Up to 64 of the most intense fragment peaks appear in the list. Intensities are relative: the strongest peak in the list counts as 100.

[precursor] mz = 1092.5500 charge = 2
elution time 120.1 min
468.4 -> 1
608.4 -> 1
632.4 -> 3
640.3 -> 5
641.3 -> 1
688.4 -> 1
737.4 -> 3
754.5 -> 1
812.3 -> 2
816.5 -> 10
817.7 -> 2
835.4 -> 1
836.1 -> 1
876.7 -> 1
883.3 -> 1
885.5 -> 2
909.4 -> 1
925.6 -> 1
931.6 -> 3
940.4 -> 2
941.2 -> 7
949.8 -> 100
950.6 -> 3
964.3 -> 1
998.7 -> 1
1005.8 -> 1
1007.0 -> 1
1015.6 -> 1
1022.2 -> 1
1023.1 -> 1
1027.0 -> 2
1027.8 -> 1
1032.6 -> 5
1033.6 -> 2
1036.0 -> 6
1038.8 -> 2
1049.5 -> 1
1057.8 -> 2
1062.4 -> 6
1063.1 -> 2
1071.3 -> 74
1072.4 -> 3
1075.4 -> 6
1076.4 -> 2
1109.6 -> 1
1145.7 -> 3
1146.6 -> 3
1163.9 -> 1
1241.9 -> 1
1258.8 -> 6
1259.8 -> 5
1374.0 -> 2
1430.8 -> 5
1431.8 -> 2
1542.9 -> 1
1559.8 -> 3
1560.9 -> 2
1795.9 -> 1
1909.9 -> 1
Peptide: [+43.0058]-AGDPLQEGDIITDAIRSNQK
Estimated confidence: 0.75
Peaks accounted for:
468.4 -> 1 <unassigned>
608.4 -> 1 <b6-NH3>
632.4 -> 3 <y5>
640.3 -> 5 <unassigned>
641.3 -> 1 <unassigned>
688.4 -> 1 <unassigned>
737.4 -> 3 <b7-NH3>
754.5 -> 1 <unassigned>
812.3 -> 2 <unassigned>
816.5 -> 10 <y7>
817.7 -> 2 <y7 13C>
835.4 -> 1 <unassigned>
836.1 -> 1 <unassigned>
876.7 -> 1 <unassigned>
883.3 -> 1 <unassigned>
885.5 -> 2 <unassigned>
909.4 -> 1 <b9-NH3>
925.6 -> 1 <unassigned>
931.6 -> 3 <y8>
940.4 -> 2 <unassigned>
941.2 -> 7 <unassigned>
949.8 -> 100 <y17 2+>
950.6 -> 3 <unassigned>
964.3 -> 1 <unassigned>
998.7 -> 1 <unassigned>
1005.8 -> 1 <unassigned>
1007.0 -> 1 <unassigned>
1015.6 -> 1 <unassigned>
1022.2 -> 1 <unassigned>
1023.1 -> 1 <unassigned>
1027.0 -> 2 <unassigned>
1027.8 -> 1 <unassigned>
1032.6 -> 5 <y9>
1033.6 -> 2 <y9 13C>
1036.0 -> 6 <unassigned>
1038.8 -> 2 <unassigned>
1049.5 -> 1 <unassigned>
1057.8 -> 2 <unassigned>
1062.4 -> 6 <unassigned>
1063.1 -> 2 <unassigned>
1071.3 -> 74 <unassigned>
1072.4 -> 3 <unassigned>
1075.4 -> 6 <unassigned>
1076.4 -> 2 <unassigned>
1109.6 -> 1 <unassigned>
1145.7 -> 3 <y10>
1146.6 -> 3 <y10 13C>
1163.9 -> 1 <unassigned>
1241.9 -> 1 <unassigned>
1258.8 -> 6 <y11>
1259.8 -> 5 <y11 13C>
1374.0 -> 2 <unassigned>
1430.8 -> 5 <y13>
1431.8 -> 2 <y13 13C>
1542.9 -> 1 <unassigned>
1559.8 -> 3 <y14>
1560.9 -> 2 <y14 13C>
1795.9 -> 1 <b17>
1909.9 -> 1 <unassigned>

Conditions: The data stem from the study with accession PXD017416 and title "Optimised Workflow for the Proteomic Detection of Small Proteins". Sample origin: Bacillus subtilis subsp. subtilis str. 168. Recorded for this sample: strain: 168 trp+; material: cells; extract: Lys-C digest; method: LTQ Orbitrap Elite, CID. The peptide ions were fragmented by CID. Fragments were measured at unit resolution, so match them within 0.5 m/z.